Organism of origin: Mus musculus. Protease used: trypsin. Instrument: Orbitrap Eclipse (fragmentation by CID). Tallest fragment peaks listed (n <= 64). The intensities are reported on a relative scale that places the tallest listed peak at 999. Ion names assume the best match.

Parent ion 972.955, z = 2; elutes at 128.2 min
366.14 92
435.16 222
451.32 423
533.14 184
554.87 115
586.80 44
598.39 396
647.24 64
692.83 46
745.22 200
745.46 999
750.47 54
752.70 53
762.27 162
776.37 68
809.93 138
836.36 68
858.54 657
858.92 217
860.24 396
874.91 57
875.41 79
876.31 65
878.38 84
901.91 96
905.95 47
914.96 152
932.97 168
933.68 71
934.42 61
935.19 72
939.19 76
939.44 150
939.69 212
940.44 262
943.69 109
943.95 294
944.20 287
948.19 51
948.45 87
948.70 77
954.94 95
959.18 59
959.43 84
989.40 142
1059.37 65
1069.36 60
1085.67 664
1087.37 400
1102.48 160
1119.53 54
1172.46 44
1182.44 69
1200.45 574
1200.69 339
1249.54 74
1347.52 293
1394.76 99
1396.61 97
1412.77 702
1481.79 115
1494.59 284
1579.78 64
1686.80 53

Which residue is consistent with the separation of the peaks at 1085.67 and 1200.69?
The difference is 115.02, which corresponds to aspartate (D), residue mass 115.03.

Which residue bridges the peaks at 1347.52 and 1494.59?
The spacing of 147.07 matches phenylalanine (F), whose residue mass is 147.07.

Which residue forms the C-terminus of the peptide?
Lysine [K].

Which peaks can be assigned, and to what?
451.32 -> y1, 598.39 -> y2, 745.46 -> y3, 858.54 -> y4, 1085.67 -> y6, 1200.69 -> y7, 1412.77 -> y9, 1579.78 -> y10, 858.92 -> y11++, 366.14 -> b3, 533.14 -> b4, 745.22 -> b6, 860.24 -> b7, 1087.37 -> b9, 1200.45 -> b10, 1347.52 -> b11, 1494.59 -> b12, 1394.76 -> y9-H2O, 1481.79 -> y10-H3PO4, 809.93 -> y11-H3PO4++, 435.16 -> b4-H3PO4, 647.24 -> b6-H3PO4, 762.27 -> b7-H3PO4, 876.31 -> b8-H3PO4, 989.40 -> b9-H3PO4, 1069.36 -> b9-H2O, 1102.48 -> b10-H3PO4, 1182.44 -> b10-H2O, 1249.54 -> b11-H3PO4, 1396.61 -> b12-H3PO4, 1059.37 -> a9, 1172.46 -> a10

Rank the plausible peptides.
(+42.01)-GEHS(+79.97)PDDNIIFFK(+304.21) - very high

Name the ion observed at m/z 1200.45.
That's b10 at m/z 1200.45, in other words the first 10 residues (GEHSPDDNII), charge 1+.